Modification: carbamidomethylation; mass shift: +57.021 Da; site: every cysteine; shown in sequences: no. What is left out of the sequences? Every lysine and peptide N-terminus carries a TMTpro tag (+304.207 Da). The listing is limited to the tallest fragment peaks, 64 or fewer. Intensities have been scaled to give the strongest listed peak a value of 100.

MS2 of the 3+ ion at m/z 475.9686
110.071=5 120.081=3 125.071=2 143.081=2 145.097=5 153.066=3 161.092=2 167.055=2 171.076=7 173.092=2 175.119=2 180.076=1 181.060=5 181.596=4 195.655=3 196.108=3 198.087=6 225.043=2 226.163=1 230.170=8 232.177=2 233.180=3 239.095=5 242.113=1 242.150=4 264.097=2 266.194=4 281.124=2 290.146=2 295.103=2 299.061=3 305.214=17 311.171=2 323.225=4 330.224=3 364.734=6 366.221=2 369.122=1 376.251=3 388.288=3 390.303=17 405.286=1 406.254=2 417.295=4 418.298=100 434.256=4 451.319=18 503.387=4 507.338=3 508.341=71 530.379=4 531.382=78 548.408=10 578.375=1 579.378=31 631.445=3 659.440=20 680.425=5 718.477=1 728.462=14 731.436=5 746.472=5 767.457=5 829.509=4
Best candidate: ILQSTAGK (very high)
Mods: only the fixed ones
Mass error: -0.6 ppm
Taxon: Mus musculus
Observed mass: 1424.884 Da
Stretches of unproven order: none
Peak annotations:
m/z 145.097: internal TA-CO
m/z 173.092: internal TA
m/z 226.163: y1^2
m/z 242.150: internal LQ
m/z 305.214: whole tag
m/z 390.303: a1
m/z 418.298: b1
m/z 451.319: y1
m/z 503.387: a2
m/z 508.341: y2
m/z 531.382: b2
m/z 579.378: y3
m/z 631.445: a3
m/z 659.440: b3
m/z 680.425: y4
m/z 718.477: a4
m/z 728.462: b4-H2O
m/z 746.472: b4
m/z 767.457: y5
m/z 829.509: b5-H2O

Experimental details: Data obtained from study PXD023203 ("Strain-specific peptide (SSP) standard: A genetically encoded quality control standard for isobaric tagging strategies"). Species sampled: Mus musculus. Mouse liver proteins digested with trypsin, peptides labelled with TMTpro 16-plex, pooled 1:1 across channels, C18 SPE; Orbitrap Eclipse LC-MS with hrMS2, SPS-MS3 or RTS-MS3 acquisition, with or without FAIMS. The digestion used trypsin. Instrument and fragmentation method: Orbitrap Eclipse, HCD.